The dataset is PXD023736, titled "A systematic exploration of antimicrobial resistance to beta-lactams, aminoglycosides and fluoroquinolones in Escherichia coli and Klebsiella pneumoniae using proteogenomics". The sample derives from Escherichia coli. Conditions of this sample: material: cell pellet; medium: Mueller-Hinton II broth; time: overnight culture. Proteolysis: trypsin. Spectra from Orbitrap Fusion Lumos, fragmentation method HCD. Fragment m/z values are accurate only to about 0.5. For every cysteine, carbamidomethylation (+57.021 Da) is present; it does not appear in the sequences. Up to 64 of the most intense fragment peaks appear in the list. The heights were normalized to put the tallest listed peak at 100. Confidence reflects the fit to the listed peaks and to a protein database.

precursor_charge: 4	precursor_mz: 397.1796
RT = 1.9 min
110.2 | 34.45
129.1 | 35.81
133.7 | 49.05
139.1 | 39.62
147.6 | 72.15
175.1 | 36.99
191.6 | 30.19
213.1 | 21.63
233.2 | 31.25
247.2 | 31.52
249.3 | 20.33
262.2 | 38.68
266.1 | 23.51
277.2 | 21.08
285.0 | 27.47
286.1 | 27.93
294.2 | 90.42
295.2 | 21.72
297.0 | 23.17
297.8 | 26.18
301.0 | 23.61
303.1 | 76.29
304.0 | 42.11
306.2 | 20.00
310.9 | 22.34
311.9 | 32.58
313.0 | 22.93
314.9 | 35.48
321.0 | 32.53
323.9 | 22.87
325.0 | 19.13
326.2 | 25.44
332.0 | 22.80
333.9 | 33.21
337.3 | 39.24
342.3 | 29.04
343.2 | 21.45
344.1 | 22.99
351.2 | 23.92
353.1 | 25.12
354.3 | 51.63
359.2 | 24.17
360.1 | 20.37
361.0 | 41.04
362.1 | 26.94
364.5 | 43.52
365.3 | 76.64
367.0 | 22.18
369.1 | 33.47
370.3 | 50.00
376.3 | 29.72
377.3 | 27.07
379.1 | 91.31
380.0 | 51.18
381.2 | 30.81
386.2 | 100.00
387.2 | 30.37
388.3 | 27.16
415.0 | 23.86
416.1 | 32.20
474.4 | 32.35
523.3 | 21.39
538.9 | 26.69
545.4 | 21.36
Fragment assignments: y_1 = 175.1 | y_2 = 303.1 | b_2 = 294.2 | b_5²⁺ = 311.9 | b_6²⁺ = 376.3 | b_2-NH3 = 277.2 | a_1 = 129.1 | a_2 = 266.1 | a_3 = 337.3 | b_3 or y_8³⁺ = 365.3 | Imm-H = 110.2
Top candidate: RHAQEEM(ox)THM(ox)QR (0.99)
Calculated monoisotopic mass: 1584.6885 Da | Precursor error: +0.5 ppm | Share of listed intensity explained: 22% | Backbone bonds with an ion: 5 of 11 | Protein: Bacterial non-heme ferritin (ftnA, P0A9A0) | Residues the ladder does not order: R1-H2, A3-E5, M7-M10